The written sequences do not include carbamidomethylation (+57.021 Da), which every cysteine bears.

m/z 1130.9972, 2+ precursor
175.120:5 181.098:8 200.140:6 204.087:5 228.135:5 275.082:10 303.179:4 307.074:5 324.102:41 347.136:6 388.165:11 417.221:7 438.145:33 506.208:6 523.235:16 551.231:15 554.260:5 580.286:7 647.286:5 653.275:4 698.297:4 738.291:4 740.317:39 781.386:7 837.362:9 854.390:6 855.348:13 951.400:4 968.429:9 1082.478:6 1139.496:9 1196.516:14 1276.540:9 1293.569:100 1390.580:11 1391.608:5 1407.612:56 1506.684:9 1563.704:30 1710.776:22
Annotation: 175.120: y1; 303.179: y2; 417.221: y3; 580.286: y4; 740.317: y5; 855.348: y6; 1082.478: y8; 1139.496: y9; 1196.516: y10; 647.286: y11(2+); 1407.612: y12; 1506.684: y13; 1563.704: y14; 1710.776: y15; 324.102: b2; 438.145: b3; 551.231: b4; 698.297: b5; 854.390: b7; 968.429: b8; 1293.569: b12; 1390.580: y12-NH3; 738.291: b6-NH3; 837.362: b7-NH3; 951.400: b8-NH3; 1276.540: b12-NH3; 523.235: a4; 200.140: internal NI-CO; 228.135: internal NI; 275.082: internal CN; 388.165: internal CNI; 554.260: internal PGGNLD
Candidate peptides:
  YCNIFGVNPGGNLDCYNQR [99%]
PTMs: only the fixed ones | Molecular formula: C96H141N29O31S2 | Calculated monoisotopic mass: 2259.9790 Da | Error: +0.4 ppm | Intensity explained: 92% | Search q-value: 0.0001 | Observed mass: 2259.980 Da

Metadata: Sample details: organism: Arabidopsis thaliana; strain: Columbia; material: submerged culture medium; genotype: wild type; medium: B5 liquid medium with 1% sucrose; extract: Lys-C/trypsin digest. The sample was digested using trypsin. The fragmentation method was HCD, and the measurements were made on Q Exactive.